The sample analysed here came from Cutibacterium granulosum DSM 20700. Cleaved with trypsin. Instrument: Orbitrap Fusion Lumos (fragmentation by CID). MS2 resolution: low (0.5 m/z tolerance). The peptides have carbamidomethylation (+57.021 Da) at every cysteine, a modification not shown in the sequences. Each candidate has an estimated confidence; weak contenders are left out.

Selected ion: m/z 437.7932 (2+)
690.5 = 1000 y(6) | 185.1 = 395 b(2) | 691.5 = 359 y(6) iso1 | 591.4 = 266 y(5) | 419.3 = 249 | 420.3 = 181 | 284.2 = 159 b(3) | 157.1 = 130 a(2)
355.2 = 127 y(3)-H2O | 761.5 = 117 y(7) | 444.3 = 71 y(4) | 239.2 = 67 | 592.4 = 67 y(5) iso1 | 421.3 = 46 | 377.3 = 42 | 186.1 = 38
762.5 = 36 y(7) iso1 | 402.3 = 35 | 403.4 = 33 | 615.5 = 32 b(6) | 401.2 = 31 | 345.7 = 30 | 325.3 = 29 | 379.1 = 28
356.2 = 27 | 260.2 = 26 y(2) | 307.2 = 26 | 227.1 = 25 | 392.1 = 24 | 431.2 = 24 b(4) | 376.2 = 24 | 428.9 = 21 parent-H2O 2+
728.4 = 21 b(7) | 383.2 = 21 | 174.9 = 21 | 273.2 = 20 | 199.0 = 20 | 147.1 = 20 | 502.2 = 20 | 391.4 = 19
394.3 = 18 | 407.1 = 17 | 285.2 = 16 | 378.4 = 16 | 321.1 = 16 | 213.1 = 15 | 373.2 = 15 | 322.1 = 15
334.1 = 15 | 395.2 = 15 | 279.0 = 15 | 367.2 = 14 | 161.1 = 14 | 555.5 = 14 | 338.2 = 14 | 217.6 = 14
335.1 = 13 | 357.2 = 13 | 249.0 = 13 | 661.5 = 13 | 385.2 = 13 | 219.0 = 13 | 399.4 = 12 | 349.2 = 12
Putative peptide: LAVFALLK
Confidence: 99%
Elemental formula: C44H75N9O9
Theoretical neutral mass: 873.5688 Da
Share of listed intensity explained: 67%
Bond coverage: 6 of 7
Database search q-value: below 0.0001
Taxon: Cutibacterium granulosum